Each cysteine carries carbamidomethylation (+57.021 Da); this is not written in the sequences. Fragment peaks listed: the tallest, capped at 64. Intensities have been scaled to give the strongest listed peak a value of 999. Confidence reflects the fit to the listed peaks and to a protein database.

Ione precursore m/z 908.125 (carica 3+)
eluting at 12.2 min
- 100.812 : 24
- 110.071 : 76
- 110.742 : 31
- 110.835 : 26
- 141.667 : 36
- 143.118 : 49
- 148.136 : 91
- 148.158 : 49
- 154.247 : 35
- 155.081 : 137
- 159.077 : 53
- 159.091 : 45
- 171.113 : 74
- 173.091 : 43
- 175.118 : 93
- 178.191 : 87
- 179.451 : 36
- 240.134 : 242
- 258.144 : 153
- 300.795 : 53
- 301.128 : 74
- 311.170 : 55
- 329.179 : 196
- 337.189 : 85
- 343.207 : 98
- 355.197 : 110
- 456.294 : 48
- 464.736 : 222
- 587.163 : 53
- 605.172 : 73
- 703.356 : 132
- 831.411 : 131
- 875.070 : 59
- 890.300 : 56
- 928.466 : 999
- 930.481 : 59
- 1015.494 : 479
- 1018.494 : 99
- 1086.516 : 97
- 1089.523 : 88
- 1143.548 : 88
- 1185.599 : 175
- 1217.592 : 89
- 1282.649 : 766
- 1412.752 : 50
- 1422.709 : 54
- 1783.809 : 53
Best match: ASVAVSSFEHAGPSLPGLSPGACSLPAR, probability 99%
Chemical formula: C118H188N34O38S | Calculated monoisotopic mass: 2721.3544 Da | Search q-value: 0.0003 | Neutral mass: 2721.353 Da | Order not shown by the fragments: A1-S2, V5-H10, P13-L15, G17-S19, G21-A22, C23-S24, P26-A27
Ions assigned: 175.118 y1, 343.207 y3, 456.294 y4, 703.356 y6, 831.411 y8, 928.466 y9, 464.736 y9++, 1185.599 y12, 1282.649 y13, 159.077 b2, 258.144 b3, 329.179 b4, 1015.494 b10, 1086.516 b11, 1143.548 b12, 240.134 b3-H2O, 311.170 b4-H2O, 1422.709 b15-H2O, 143.118 internal VA-CO, 155.081 internal GP, 171.113 internal VA, 355.197 internal GPSL, 110.071 imm. H

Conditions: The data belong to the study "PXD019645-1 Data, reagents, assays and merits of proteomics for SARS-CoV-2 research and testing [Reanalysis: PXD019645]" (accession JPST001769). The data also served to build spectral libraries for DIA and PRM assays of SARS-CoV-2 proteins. Proteins were cut into peptides with trypsin. Spectrometer: Orbitrap Fusion Lumos.